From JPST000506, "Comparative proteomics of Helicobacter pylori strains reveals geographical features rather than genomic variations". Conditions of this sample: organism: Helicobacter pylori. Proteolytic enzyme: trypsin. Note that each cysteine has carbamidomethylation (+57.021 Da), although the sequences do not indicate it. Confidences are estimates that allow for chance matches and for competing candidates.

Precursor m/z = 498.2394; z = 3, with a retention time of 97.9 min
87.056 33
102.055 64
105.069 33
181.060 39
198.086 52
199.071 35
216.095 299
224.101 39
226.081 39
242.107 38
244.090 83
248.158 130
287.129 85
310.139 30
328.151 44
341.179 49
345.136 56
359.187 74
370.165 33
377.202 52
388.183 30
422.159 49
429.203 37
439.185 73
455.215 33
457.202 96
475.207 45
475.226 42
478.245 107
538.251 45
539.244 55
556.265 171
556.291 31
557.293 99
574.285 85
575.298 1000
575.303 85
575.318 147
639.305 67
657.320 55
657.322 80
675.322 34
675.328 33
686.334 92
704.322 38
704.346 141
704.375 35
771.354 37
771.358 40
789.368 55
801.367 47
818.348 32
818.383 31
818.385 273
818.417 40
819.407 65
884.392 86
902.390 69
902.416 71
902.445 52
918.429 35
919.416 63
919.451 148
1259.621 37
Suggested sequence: SQATSVTNEPTETK
Reliability: 99%
Molecular formula: C60H101N17O27; Theoretical neutral mass: 1491.7053 Da; Precursor mass error: -6.0 ppm; Bond coverage: 10 of 13; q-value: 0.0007; Taxon: Helicobacter pylori; Stretches of unproven order: S1-Q2, A3-T4, T13-K14
Fragment assignments:
87.056 33 N immonium
102.055 64 E immonium
105.069 33 n/a
181.060 39 n/a
198.086 52 b2-18
199.071 35 b2-17
216.095 299 b2
224.101 39 n/a
226.081 39 int. NE-18
242.107 38 n/a
244.090 83 int. NE
248.158 130 y2
287.129 85 n/a
310.139 30 int. EPT-18
328.151 44 int. EPT
341.179 49 n/a
345.136 56 n/a
359.187 74 y3-18
370.165 33 b4-18
377.202 52 y3
388.183 30 b4
422.159 49 n/a
429.203 37 n/a
439.185 73 n/a
455.215 33 n/a
457.202 96 b5-18
475.207 45 b5
475.226 42 n/a
478.245 107 y4
538.251 45 n/a
539.244 55 n/a
556.265 171 b6-18
556.291 31 n/a
557.293 99 y5-18
574.285 85 b6
575.298 1000 n/a
575.303 85 y5
575.318 147 n/a
639.305 67 y12(2+)
657.320 55 b7-18
657.322 80 n/a
675.322 34 n/a
675.328 33 b7
686.334 92 y6-18
704.322 38 n/a
704.346 141 y6
704.375 35 n/a
771.354 37 n/a
771.358 40 b8-18
789.368 55 b8
801.367 47 y7-17
818.348 32 n/a
818.383 31 n/a
818.385 273 y7
818.417 40 n/a
819.407 65 n/a
884.392 86 n/a
902.390 69 n/a
902.416 71 y8-17
902.445 52 n/a
918.429 35 b9
919.416 63 n/a
919.451 148 y8
1259.621 37 y12-18